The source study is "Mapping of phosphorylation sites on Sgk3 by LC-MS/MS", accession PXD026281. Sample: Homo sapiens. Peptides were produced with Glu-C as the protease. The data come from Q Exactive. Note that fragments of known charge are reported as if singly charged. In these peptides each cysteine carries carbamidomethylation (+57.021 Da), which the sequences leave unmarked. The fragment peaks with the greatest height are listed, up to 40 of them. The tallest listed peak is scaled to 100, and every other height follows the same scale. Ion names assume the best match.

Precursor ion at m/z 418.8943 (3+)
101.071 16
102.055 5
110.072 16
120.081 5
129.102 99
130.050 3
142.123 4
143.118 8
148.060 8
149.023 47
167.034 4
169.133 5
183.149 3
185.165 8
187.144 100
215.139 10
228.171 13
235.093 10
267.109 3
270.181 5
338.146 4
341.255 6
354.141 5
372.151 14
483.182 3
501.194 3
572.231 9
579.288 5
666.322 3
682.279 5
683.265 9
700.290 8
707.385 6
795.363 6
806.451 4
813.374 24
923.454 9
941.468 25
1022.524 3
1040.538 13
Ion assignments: 148.060: y_1 | 235.093: y_2 | 372.151: y_3 | 501.194: y_4 | 572.231: y_5 | 700.290: y_6 | 813.374: y_7 | 941.468: y_8 | 1040.538: y_9 | 215.139: b_2 | 130.050: y_1-H2O | 354.141: y_3-H2O | 483.182: y_4-H2O | 682.279: y_6-H2O | 683.265: y_6-NH3 | 795.363: y_7-H2O | 923.454: y_8-H2O | 1022.524: y_9-H2O | 187.144: a_2 | 228.171: VK internal | 267.109: EH internal | 338.146: AEH internal | 341.255: LVK internal | 101.071: imm. Q | 102.055: imm. E | 110.072: imm. H
Putative peptide: TLVKIQAEHSE, 99%
Formula: C54H91N15O19
Calculated monoisotopic mass: 1253.6616 Da
Share of listed intensity explained: 61%
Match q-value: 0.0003
Organism: Homo sapiens
Precursor neutral mass: 1253.661 Da
Residues the ladder does not order: T1-L2